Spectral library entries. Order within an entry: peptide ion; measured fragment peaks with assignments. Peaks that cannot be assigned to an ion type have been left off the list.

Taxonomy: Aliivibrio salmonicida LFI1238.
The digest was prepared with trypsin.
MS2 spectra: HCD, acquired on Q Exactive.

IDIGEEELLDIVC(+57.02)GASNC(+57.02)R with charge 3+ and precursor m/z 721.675
	158.092:0.03 y1-NH3
	175.119:0.09 y1
	185.165:0.04 int IV-CO
	187.071:0.06 int GE
	199.181:0.07 int LL-CO
	201.124:0.14 a2
	213.160:0.02 int IV
	218.059:0.06 int C(+57.02)G
	227.176:0.03 int LL
	229.118:0.22 b2
	241.082:0.03 int EE-H2O
	259.093:0.05 int EE
	260.107:0.05 int VC(+57.02)
	286.139:0.03 int DIG
	289.097:0.07 int C(+57.02)GA
	316.114:0.05 int GEE
	318.123:0.06 y2-NH3
	328.187:0.02 int DIV
	335.150:0.08 y2
	342.203:0.10 b3
	354.166:0.03 int EEL-H2O
	372.177:0.04 int EEL
	403.655:0.05 y7-H2O 2+
	412.661:0.14 y7 2+
	415.182:0.05 int DIGE
	429.198:0.03 int IGEE
	432.166:0.04 y3-NH3
	445.156:0.03 int GEEE
	449.193:0.13 y3
	462.195:0.03 y8 2+
	471.246:0.02 int ELLD
	519.198:0.03 y4-NH3
	528.267:0.05 b5
	536.225:0.30 y4
	607.262:0.18 y5
	639.299:0.02 b6-H2O
	646.273:0.02 y6-H2O
	647.257:0.03 y6-NH3
	657.309:0.06 b6
	664.283:0.75 y6
	758.357:0.03 a7
	768.341:0.07 b7-H2O
	786.351:0.25 b7
	806.304:0.02 y7-H2O
	807.289:0.07 y7-NH3
	824.314:1.00 y7
	871.441:0.03 a8
	881.426:0.06 b8-H2O
	899.436:0.27 b8
	923.382:0.28 y8
	1012.520:0.08 b9
	1036.466:0.05 y9
	1109.536:0.03 b10-H2O
	1127.547:0.24 b10
	1151.494:0.08 y10
	1240.632:0.03 b11
	1264.575:0.02 y11
Confidence: secure, 98%

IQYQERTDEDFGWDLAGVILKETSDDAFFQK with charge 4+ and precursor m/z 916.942
	257.160:0.31 y2-H2O
	258.145:0.62 y2-NH3
	270.181:0.33 int GVI
	275.171:0.41 y2
	276.134:0.25 int FQ
	292.129:0.34 int QY
	300.155:0.36 int DLA
	302.113:0.25 int WD
	341.218:0.61 int LAGV
	357.176:0.31 int DLAG
	359.135:0.42 int GWD
	359.193:0.20 int KET
	405.213:0.22 b3
	422.239:0.88 y3
	506.203:0.19 int DFGW
	569.310:0.33 y4
	639.784:0.29 b10 2+
	640.346:0.62 y5
	658.313:0.29 y11 2+
	755.372:0.36 y6
	818.419:0.18 b6
	849.437:0.30 y15 2+
	849.941:0.39 y15 2+ 13C
	870.398:0.18 y7
	884.960:0.42 y16 2+
	892.381:0.29 b14 2+
	941.499:0.35 y17 2+
	957.429:0.35 y8
	999.019:0.51 y18 2+
	1034.496:0.18 b8
	1058.473:0.59 y9
	1092.055:0.26 y19 2+
	1120.563:0.45 y20 2+
	1141.871:0.30 y29 3+
	1142.206:0.84 y29 3+ 13C
	1163.532:0.17 b9
	1169.508:0.27 y10-H2O
	1187.519:0.99 y10
	1278.558:1.00 b10
	1315.618:0.87 y11
	1425.622:0.28 b11
	1428.707:0.68 y12
	1482.648:0.60 b12
	1541.788:0.49 y13
	1697.885:0.17 y15
	1698.875:0.25 y15 13C
Confidence: secure, 99%

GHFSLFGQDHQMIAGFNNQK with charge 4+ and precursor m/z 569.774
	157.133:0.19 int IA-CO
	167.093:0.21 a2
	173.129:0.10 int SL-CO
	177.102:0.19 int FG-CO
	183.113:0.06 int SL-H2O
	185.128:0.14 int IA
	195.088:1.00 b2
	201.123:0.09 int SL
	205.097:0.09 int FG
	229.093:0.08 int NN
	243.109:0.08 int NQ
	253.093:0.06 int DH
	257.160:0.06 y2-H2O
	258.145:0.22 y2-NH3
	262.119:0.06 int FN
	266.125:0.08 int HQ
	275.171:0.09 y2
	324.146:0.08 b3-H2O
	325.666:0.07 y5 2+
	342.156:0.47 b3
	354.177:0.09 y6 2+
	372.188:0.09 y3-NH3
	381.152:0.10 int QDH
	389.214:0.21 y3
	411.177:0.12 b4-H2O
	429.188:0.14 b4
	486.231:0.16 y4-NH3
	503.257:0.39 y4
	504.221:0.06 int FNNQ
	524.262:0.21 b5-H2O
	542.272:0.19 b5
	554.752:0.09 b10-H2O 2+
	563.758:0.13 b10 2+
	618.779:0.09 b11-H2O 2+
	627.786:0.90 b11 2+
	633.298:0.06 y5-NH3
	650.326:0.15 y5
	689.340:0.10 b6
	690.319:0.09 y6-NH3
	693.306:0.34 b12 2+
	707.346:0.75 y6
	749.847:0.06 b13 2+
	750.348:0.07 b13 2+ 13C
	757.348:0.15 y13-NH3 2+
	761.358:0.07 y7-NH3
	778.383:0.56 y7
	785.361:0.06 b14 2+
	891.460:0.16 y8
	989.446:0.06 b9
	1126.510:0.08 b10
Confidence: secure, 99%

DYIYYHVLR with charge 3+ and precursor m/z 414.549
	86.097:1.00 L/I immonium
	88.040:0.08 a1
	110.072:0.23 H immonium
	112.087:0.01 R-NH3 immonium
	136.076:0.95 Y immonium
	158.092:0.02 y1-NH3
	175.119:0.17 y1
	185.165:0.05 int VL-CO
	209.139:0.03 int HV-CO
	213.160:0.03 int VL
	237.134:0.04 int HV
	249.160:0.24 int YI-CO
	251.102:0.80 a2
	261.087:0.04 b2-H2O
	262.669:0.34 y4 2+
	273.134:0.03 int YH-CO
	277.154:0.07 int YI
	279.097:0.05 b2
	288.203:0.07 y2
	299.139:0.12 int YY-CO
	301.129:0.07 int YH
	327.134:0.02 int YY
	335.687:0.01 y5-NH3 2+
	344.200:0.16 y5 2+
	387.271:0.16 y3
	400.198:0.03 int YHV
	425.732:0.11 y6 2+
	464.193:0.04 int YYH
	482.273:0.03 y7 2+
	507.305:0.01 y4-NH3
	524.330:0.25 y4
	687.393:0.21 y5
	850.457:0.09 y6
Confidence: secure, 99%

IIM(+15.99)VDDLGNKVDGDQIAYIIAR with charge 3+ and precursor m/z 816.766
	175.119:0.39 y1
	199.180:1.00 a2
	227.175:0.53 b2
	246.156:0.21 y2
	285.156:0.12 int LGN
	310.212:0.09 b3-CH4SO
	330.129:0.15 int VDD
	348.191:0.12 int IAY
	359.240:0.28 y3
	362.138:0.18 int M(+15.99)VD
	374.211:0.56 b3
	428.215:0.11 int DQIA
	472.324:0.32 y4
	477.165:0.14 int M(+15.99)VDD
	635.387:0.48 y5
	706.425:0.94 y6
	819.509:0.29 y7
	873.485:0.15 y16 2+
	930.999:0.10 y17 2+
	947.566:0.27 y8
	980.001:0.08 y18-NH3 2+
	980.506:0.12 y18-NH3 2+ 13C
	988.510:0.22 y18 2+
	1029.534:0.09 y19-NH3 2+
	1038.045:0.21 y19 2+
	1062.597:0.11 y9
	1079.560:0.19 y20-CH4SO 2+
	1111.566:0.12 y20 2+
	1112.061:0.19 y20 2+ 13C
	1119.616:0.36 y10
	1234.644:0.65 y11
	1333.712:0.39 y12
	1632.872:0.09 y15
Confidence: secure, 99%